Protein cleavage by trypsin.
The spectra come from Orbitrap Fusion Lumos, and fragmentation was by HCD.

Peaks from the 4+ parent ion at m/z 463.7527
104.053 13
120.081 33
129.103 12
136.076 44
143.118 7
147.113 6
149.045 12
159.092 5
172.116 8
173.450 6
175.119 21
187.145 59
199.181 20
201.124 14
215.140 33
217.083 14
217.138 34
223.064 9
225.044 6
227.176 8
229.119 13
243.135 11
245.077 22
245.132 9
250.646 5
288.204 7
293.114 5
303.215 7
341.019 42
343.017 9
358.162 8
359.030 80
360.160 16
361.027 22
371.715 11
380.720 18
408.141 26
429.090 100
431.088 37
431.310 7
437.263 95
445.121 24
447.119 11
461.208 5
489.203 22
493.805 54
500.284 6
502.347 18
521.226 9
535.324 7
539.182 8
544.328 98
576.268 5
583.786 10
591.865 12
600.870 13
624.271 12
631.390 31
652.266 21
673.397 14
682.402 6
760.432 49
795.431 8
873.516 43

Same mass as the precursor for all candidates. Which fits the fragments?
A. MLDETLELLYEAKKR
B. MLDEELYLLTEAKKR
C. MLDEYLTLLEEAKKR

Select C (MLDEYLTLLEEAKKR). Series b and y, matched ions: 9 for A, 9 for B and 17 for C.

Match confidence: 99%
Fragment annotation:
M immonium: 104.053
Y immonium: 136.076
y1: 175.119
internal LT-CO: 187.145
internal LL-CO: 199.181
internal LD-CO: 201.124
internal LT: 215.140
internal DE-CO: 217.083
a2: 217.138
internal LL: 227.176
internal LD: 229.119
internal LE: 243.135
internal DE: 245.077
b2: 245.132
internal EY: 293.114
y2: 303.215
internal LDE: 358.162
b3: 360.160
y6-H2O²⁺: 371.715
y6²⁺: 380.720
internal DEY: 408.141
y3: 431.310
y7²⁺: 437.263
a4: 461.208
b4: 489.203
y8²⁺: 493.805
y4: 502.347
internal LDEY: 521.226
y9-H2O²⁺: 535.324
y9²⁺: 544.328
y10-H2O²⁺: 591.865
y10²⁺: 600.870
a5: 624.271
y5: 631.390
b5: 652.266
y11-H2O²⁺: 673.397
y11²⁺: 682.402
y6: 760.432
y13-H2O²⁺: 795.431
y7: 873.516